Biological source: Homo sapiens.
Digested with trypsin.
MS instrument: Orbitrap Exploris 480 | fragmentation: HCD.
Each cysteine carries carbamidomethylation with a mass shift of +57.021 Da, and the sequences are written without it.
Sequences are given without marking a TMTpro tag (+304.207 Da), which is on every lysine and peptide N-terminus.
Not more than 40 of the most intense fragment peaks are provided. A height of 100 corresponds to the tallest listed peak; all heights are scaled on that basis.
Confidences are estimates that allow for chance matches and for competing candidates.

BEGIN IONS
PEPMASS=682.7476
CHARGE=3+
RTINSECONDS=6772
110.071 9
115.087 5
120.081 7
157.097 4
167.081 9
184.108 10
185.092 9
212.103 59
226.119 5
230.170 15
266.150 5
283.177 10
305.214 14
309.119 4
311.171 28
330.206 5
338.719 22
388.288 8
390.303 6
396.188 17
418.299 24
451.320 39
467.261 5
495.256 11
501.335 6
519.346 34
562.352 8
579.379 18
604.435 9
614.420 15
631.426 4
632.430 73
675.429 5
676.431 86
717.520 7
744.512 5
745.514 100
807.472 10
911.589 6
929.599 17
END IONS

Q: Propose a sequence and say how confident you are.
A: ITIIPSPNVMPQK 0.99

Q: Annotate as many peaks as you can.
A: 157.097 = int(PS-CO), 167.081 = int(PS-H2O), 184.108 = int(PN-CO), 185.092 = int(PS), 212.103 = int(PN), 226.119 = int(PQ), 305.214 = cleaved tag, 311.171 = int(PNV), 330.206 = y3-NH3²⁺, 338.719 = y3²⁺, 390.303 = a1, 396.188 = int(PSPN), 418.299 = b1, 451.320 = y1, 495.256 = int(PSPNV), 501.335 = b2-H2O, 519.346 = b2, 562.352 = y2-NH3, 579.379 = y2, 604.435 = a3, 614.420 = b3-H2O, 632.430 = b3, 676.431 = y3, 717.520 = a4, 745.514 = b4, 807.472 = y4, 911.589 = b6-H2O, 929.599 = b6

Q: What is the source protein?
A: Filamin-A-interacting protein 1 (FILIP1, Q7Z7B0), residues 952 to 964.

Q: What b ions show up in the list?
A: b1, b2, b3, b4 and b6.

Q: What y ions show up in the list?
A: y1, y2, y3 and y4.